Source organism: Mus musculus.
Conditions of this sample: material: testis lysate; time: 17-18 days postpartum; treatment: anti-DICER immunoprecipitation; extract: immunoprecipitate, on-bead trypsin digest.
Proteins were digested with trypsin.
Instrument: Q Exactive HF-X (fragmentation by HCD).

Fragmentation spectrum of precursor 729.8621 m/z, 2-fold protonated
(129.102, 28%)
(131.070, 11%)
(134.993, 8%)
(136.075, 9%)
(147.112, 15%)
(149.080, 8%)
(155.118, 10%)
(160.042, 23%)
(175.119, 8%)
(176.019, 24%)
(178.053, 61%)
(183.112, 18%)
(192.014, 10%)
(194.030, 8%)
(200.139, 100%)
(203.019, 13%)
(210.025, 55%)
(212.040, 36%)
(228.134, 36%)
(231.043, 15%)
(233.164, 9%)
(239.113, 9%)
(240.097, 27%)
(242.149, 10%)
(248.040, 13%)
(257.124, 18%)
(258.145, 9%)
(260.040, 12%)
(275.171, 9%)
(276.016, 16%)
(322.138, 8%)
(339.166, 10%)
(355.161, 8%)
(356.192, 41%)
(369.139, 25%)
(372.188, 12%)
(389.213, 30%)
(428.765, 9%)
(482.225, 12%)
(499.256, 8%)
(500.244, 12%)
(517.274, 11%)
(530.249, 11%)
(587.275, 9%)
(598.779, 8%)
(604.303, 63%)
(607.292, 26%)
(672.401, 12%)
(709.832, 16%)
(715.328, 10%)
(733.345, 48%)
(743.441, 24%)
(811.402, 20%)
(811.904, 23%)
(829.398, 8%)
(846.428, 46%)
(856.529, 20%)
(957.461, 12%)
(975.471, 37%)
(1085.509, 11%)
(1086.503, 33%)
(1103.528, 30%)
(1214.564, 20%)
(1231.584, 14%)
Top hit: NLQQELESQNQK
Probability correct: 99%
PTMs: none | Chemical formula: C59H99N19O24 | Monoisotopic mass: 1457.7110 Da | Intensity explained: 54% | Cleavages seen: 10 of 11 | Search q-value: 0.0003 | Protein: Kinesin-like protein KIF23 (Kif23, E9Q5G3) | Taxon: Mus musculus | Precursor neutral mass: 1457.710 Da
Peaks accounted for:
(129.102, 28%) "y1-H2O"
(131.070, 11%) "n/a"
(134.993, 8%) "n/a"
(136.075, 9%) "n/a"
(147.112, 15%) "y1"
(149.080, 8%) "n/a"
(155.118, 10%) "n/a"
(160.042, 23%) "n/a"
(175.119, 8%) "n/a"
(176.019, 24%) "n/a"
(178.053, 61%) "n/a"
(183.112, 18%) "n/a"
(192.014, 10%) "n/a"
(194.030, 8%) "n/a"
(200.139, 100%) "a2"
(203.019, 13%) "n/a"
(210.025, 55%) "n/a"
(212.040, 36%) "n/a"
(228.134, 36%) "b2"
(231.043, 15%) "n/a"
(233.164, 9%) "n/a"
(239.113, 9%) "n/a"
(240.097, 27%) "n/a"
(242.149, 10%) "int(LQ)"
(248.040, 13%) "n/a"
(257.124, 18%) "int(QQ)"
(258.145, 9%) "y2-NH3"
(260.040, 12%) "n/a"
(275.171, 9%) "y2"
(276.016, 16%) "n/a"
(322.138, 8%) "n/a"
(339.166, 10%) "b3-NH3"
(355.161, 8%) "n/a"
(356.192, 41%) "b3"
(369.139, 25%) "n/a"
(372.188, 12%) "y3-NH3"
(389.213, 30%) "y3"
(428.765, 9%) "n/a"
(482.225, 12%) "n/a"
(499.256, 8%) "n/a"
(500.244, 12%) "y4-NH3"
(517.274, 11%) "y4"
(530.249, 11%) "n/a"
(587.275, 9%) "y5-NH3"
(598.779, 8%) "n/a"
(604.303, 63%) "y5"
(607.292, 26%) "y10-H2O(2+)"
(672.401, 12%) "n/a"
(709.832, 16%) "n/a"
(715.328, 10%) "y6-H2O"
(733.345, 48%) "y6"
(743.441, 24%) "n/a"
(811.402, 20%) "n/a"
(811.904, 23%) "n/a"
(829.398, 8%) "y7-NH3"
(846.428, 46%) "y7"
(856.529, 20%) "n/a"
(957.461, 12%) "y8-H2O"
(975.471, 37%) "y8"
(1085.509, 11%) "y9-H2O"
(1086.503, 33%) "y9-NH3"
(1103.528, 30%) "y9"
(1214.564, 20%) "y10-NH3"
(1231.584, 14%) "y10"